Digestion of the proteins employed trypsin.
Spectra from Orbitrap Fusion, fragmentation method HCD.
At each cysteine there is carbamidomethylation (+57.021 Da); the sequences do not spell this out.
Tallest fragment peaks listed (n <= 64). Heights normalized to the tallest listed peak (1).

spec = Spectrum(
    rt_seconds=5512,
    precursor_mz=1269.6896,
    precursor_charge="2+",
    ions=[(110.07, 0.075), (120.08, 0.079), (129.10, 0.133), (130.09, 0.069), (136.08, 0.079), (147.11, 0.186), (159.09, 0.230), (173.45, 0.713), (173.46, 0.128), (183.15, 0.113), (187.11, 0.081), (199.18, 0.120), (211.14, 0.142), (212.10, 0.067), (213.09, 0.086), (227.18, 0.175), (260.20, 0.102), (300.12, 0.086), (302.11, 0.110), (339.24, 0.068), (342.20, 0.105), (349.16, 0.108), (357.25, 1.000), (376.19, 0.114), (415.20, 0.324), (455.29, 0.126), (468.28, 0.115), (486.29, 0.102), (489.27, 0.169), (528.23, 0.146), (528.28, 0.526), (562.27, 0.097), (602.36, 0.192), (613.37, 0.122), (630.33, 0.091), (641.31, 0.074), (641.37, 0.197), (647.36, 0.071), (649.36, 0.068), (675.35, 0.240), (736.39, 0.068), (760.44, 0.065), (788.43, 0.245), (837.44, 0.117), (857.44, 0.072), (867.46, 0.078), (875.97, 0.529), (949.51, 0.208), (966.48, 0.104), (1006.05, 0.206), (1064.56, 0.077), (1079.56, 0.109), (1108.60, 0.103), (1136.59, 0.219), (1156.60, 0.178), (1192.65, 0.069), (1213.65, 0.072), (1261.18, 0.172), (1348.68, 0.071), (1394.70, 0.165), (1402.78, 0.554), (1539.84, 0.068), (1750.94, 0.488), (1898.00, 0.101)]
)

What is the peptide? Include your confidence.
ILWDLFPNHPLLLETSYEPLK
Confidence: firm
Other possibilities: none found

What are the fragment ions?
357.25 -> y3; 1402.78 -> y12; 875.97 -> y15++; 528.28 -> b4; 1750.94 -> y15; 415.20 -> int(LWD); 788.43 -> b6; 159.09 -> immonium W; 1136.59 -> b9; 949.51 -> y16++; 1006.05 -> y17++; 641.37 -> b5; 147.11 -> y1; 1156.60 -> y19++; 227.18 -> b2; 1261.18 -> parent-NH3++; 211.14 -> int(PL); 129.10 -> y1-H2O; 613.37 -> a5; 199.18 -> a2; 837.44 -> y7; 468.28 -> y4-H2O; 376.19 -> int(DLF); 183.15 -> int(PL-CO); 302.11 -> int(WD); 1079.56 -> y9; 349.16 -> int(PNH); 966.48 -> y8; 1108.60 -> a9; 486.29 -> y4; 260.20 -> y2; 1898.00 -> y16; 562.27 -> int(WDLF); 136.08 -> immonium Y; 120.08 -> immonium F; 110.07 -> immonium H; 130.09 -> y1-NH3; 1192.65 -> y10; 339.24 -> y3-H2O; 736.39 -> y6; 1539.84 -> y13; 649.36 -> y5; 212.10 -> int(PN); 760.44 -> a6

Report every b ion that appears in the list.
b2, b4, b5, b6 and b9.